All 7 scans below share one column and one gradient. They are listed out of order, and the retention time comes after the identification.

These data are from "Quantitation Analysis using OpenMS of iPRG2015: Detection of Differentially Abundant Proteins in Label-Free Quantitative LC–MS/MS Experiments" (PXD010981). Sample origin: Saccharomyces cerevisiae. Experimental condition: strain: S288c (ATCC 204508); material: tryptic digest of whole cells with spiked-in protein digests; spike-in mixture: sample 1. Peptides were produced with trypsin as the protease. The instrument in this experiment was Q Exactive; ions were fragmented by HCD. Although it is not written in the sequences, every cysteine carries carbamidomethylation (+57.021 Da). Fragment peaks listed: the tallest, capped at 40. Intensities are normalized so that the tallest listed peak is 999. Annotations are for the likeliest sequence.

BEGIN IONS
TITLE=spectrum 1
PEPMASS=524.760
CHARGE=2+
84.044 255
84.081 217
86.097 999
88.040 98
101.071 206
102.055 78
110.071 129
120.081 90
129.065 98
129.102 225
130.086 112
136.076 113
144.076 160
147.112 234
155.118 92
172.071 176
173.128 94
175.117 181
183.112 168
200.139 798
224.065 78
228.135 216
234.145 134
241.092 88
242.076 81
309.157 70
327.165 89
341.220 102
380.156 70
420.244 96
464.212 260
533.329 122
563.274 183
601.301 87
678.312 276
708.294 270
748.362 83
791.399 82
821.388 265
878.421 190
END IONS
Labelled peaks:
84.044	E-H2O immonium
84.081	K-NH3 immonium
86.097	L/I immonium
102.055	E immonium
129.102	y1-H2O
130.086	y1-NH3
147.112	y1
200.139	a2
228.135	b2
234.145	y2
341.220	b3
821.388	y7
Candidate peptides:
- NLISEEESK (0.99)
Elution time: 37.9 minutes

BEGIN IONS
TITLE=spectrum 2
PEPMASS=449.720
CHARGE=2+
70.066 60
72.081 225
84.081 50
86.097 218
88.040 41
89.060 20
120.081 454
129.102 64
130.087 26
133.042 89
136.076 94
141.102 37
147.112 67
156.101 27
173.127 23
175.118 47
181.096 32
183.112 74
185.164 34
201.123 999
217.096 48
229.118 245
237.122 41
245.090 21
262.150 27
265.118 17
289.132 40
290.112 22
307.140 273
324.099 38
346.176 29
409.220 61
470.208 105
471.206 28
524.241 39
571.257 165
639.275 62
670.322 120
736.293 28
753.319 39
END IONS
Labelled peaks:
72.081	V immonium
84.081	K-NH3 immonium
86.097	L/I immonium
88.040	a1
129.102	y1-H2O
130.087	y1-NH3
133.042	C(cam) immonium
136.076	Y immonium
147.112	y1
201.123	a2
229.118	b2
237.122	internal TY-CO
265.118	internal TY
289.132	y2-H2O
290.112	y2-NH3
307.140	y2
324.099	internal YC
470.208	y3
571.257	y4
670.322	y5
Candidate peptides:
- DLVTYCK (0.99)
Elution time: 40.0 minutes

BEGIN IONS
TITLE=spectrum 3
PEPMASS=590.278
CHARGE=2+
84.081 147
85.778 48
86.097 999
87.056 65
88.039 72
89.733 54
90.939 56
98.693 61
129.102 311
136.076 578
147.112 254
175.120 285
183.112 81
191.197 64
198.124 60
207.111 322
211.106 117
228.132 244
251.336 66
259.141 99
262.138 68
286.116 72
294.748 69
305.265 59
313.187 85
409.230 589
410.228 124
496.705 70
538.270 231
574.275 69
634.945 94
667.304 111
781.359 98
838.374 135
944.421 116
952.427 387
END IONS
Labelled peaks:
86.097	L/I immonium
87.056	N immonium
175.120	y1
211.106	b2-NH3
228.132	b2
286.116	internal NNG
409.230	y3
538.270	y4
667.304	y5
781.359	y6
838.374	y7
952.427	y8
Candidate peptides:
- INNGNEEPHR (0.99)
Elution time: 13.8 minutes

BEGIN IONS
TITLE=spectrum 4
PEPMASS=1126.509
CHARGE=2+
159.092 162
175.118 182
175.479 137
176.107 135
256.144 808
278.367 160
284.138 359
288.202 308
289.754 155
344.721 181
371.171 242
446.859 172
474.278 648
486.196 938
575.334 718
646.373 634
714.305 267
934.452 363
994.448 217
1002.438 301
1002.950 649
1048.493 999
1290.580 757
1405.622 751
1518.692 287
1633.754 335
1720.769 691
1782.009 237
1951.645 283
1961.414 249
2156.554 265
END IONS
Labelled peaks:
159.092	W immonium
175.118	y1
256.144	internal PW-CO
284.138	internal PW
288.202	y2
371.171	internal PWS
474.278	y3
486.196	internal PWSD
575.334	y4
646.373	y5
714.305	internal PWSDLD
934.452	y7
1002.438	y16++
1048.493	y8
1290.580	y10
1405.622	y11
1518.692	y12
1633.754	y13
1720.769	y14
Candidate peptides:
- FTPWSDLDNQNCQATWIR (0.99)
Elution time: 89.8 minutes

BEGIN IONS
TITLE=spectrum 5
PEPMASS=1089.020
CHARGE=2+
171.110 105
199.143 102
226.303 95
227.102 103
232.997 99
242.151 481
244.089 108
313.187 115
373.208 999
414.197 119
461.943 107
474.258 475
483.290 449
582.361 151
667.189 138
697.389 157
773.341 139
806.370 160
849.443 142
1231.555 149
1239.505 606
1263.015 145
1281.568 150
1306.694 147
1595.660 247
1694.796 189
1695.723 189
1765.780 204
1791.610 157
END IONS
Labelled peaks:
171.110	b2
227.102	internal PE
242.151	internal IQ
313.187	internal IQA
373.208	y3
414.197	internal QAVD
474.258	y4
483.290	b5
582.361	b6
697.389	b7
849.443	y7
1239.505	y10
1595.660	y13
1765.780	y15
Candidate peptides:
- AVIQAVDQICDDFEVTPEK (0.99)
Elution time: 90.7 minutes

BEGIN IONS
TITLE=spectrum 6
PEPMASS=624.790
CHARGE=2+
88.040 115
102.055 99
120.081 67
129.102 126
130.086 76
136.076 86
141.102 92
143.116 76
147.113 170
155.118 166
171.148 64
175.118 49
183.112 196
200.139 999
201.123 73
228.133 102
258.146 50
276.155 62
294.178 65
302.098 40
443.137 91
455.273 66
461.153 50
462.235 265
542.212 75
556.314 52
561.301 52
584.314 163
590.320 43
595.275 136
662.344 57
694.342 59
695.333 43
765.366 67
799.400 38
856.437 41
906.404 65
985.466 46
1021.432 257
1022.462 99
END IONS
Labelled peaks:
88.040	D immonium
102.055	E immonium
129.102	y1-H2O
130.086	y1-NH3
147.113	y1
183.112	internal TV-H2O
200.139	a2
201.123	internal TV
228.133	b2
258.146	y2-H2O
276.155	y2
462.235	y3
561.301	y4
662.344	y5
906.404	y7
1021.432	y8
Candidate peptides:
- NIDDETVWEK (0.99)
Elution time: 54.7 minutes

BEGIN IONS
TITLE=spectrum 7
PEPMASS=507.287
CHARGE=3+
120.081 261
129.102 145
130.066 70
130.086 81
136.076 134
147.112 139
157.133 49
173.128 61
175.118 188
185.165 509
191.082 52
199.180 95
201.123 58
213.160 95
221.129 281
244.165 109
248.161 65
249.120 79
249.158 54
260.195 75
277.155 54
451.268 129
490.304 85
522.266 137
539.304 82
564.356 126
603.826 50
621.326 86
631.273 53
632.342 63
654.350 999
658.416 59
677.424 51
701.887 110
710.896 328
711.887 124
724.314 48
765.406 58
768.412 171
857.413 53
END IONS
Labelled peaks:
136.076	Y immonium
175.118	y1
185.165	a2
213.160	b2
249.158	internal LY-CO
277.155	internal LY
451.268	y3
539.304	y8++
564.356	y4
603.826	y9++
654.350	y10++
677.424	y5
701.887	y11-H2O++
710.896	y11++
Candidate peptides:
- VLTERDEILYLR (0.99)
Elution time: 69.0 minutes